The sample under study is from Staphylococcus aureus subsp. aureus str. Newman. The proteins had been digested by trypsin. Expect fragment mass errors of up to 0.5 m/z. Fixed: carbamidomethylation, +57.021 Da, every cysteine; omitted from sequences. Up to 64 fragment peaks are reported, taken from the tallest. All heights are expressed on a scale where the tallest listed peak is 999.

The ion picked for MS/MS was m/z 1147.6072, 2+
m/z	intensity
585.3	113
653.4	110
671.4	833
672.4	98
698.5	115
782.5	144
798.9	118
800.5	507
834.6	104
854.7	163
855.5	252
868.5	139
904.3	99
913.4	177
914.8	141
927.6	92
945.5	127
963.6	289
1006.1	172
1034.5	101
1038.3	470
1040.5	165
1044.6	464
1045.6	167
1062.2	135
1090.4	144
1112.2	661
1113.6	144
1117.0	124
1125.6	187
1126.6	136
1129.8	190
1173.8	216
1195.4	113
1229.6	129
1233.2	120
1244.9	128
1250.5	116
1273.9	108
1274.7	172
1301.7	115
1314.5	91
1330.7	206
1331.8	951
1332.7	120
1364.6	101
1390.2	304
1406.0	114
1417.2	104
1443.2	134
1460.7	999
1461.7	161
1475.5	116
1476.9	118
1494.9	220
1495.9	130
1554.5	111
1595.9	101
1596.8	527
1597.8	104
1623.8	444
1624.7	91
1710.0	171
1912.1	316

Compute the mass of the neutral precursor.
The value is 2293.200 Da, the product of (m/z − 1.00728) and 2.

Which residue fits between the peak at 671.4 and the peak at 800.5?
A difference of 129.1 is observed; it matches glutamate (E), residue mass 129.0.

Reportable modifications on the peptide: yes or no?
Reportable modification: yes; a heavy SILAC label on K8 and a heavy SILAC label on R20.

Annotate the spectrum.
| m/z | ion |
|---|---|
| 585.3 | b_6 |
| 653.4 | y_5-H2O |
| 671.4 | y_5 |
| 672.4 | y_5 13C |
| 698.5 | b_7 |
| 782.5 | y_6-H2O |
| 798.9 | y_13++ |
| 800.5 | y_6 |
| 834.6 | b_8 |
| 855.5 | y_14++ |
| 913.4 | y_7 |
| 945.5 | b_9-H2O |
| 963.6 | b_9 |
| 1006.1 | y_17++ |
| 1044.6 | y_8 |
| 1045.6 | y_8 13C |
| 1173.8 | y_9 |
| 1274.7 | y_10 |
| 1331.8 | y_11 |
| 1332.7 | y_11 13C |
| 1364.6 | b_13-NH3 |
| 1460.7 | y_12 |
| 1461.7 | y_12 13C |
| 1476.9 | b_14-H2O |
| 1494.9 | b_14 |
| 1495.9 | b_14 13C |
| 1596.8 | y_13 |
| 1597.8 | y_13 13C |
| 1623.8 | b_15 |
| 1624.7 | b_15 13C |
| 1710.0 | y_14 |
| 1912.1 | y_16 |

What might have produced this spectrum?
GLLVSDIK[+8.0142]EGTEMIEPFIER[+10.0083]
Probability: 0.99

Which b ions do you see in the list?
b6, b7, b8, b9, b14 and b15.